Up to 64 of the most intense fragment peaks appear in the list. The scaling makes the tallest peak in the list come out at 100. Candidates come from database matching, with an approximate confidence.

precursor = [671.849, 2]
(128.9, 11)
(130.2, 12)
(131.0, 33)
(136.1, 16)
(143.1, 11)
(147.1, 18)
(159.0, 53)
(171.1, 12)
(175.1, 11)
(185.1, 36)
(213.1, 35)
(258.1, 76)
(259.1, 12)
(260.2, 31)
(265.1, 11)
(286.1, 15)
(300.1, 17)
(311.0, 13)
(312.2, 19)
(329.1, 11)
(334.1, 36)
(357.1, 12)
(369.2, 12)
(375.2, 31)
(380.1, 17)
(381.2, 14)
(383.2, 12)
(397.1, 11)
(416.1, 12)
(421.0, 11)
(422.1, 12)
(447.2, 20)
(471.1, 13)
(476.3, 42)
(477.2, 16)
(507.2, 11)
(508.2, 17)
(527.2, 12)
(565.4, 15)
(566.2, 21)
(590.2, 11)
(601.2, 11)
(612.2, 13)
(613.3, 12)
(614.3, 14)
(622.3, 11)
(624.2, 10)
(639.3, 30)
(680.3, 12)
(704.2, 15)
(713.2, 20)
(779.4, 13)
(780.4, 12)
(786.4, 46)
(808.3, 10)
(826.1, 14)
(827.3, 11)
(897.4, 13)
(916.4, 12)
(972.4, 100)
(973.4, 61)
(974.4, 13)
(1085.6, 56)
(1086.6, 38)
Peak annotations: y8 = 972.4 | b3 = 258.1 | y8 13C = 973.4 | y9 = 1085.6 | b2 = 159.0 | y6 = 786.4 | y4 = 476.3 | y9 13C = 1086.6 | a2 = 131.0 | y2 = 260.2 | y3 = 375.2 | y5 = 639.3 | y1 = 147.1 | immonium Y = 136.1 | y4 13C = 477.2 | y7-H2O = 897.4 | y5-NH3 = 622.3
Putative peptide: SAVLGEFYTDLK
How sure: 0.99
Calculated monoisotopic mass: 1341.6816 Da; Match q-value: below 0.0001; Source protein: glutamate synthase (ferredoxin) (Tery_0466, Q119A1); Protein positions: 208-219; Protein's organism: Trichodesmium erythraeum

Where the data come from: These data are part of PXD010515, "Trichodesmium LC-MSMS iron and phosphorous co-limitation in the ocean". In terms of species, the sample is from Trichodesmium erythraeum IMS101. Digestion enzyme: trypsin. Instrument for these spectra: Orbitrap Fusion. The fragment scans are low resolution (about ±0.5 m/z).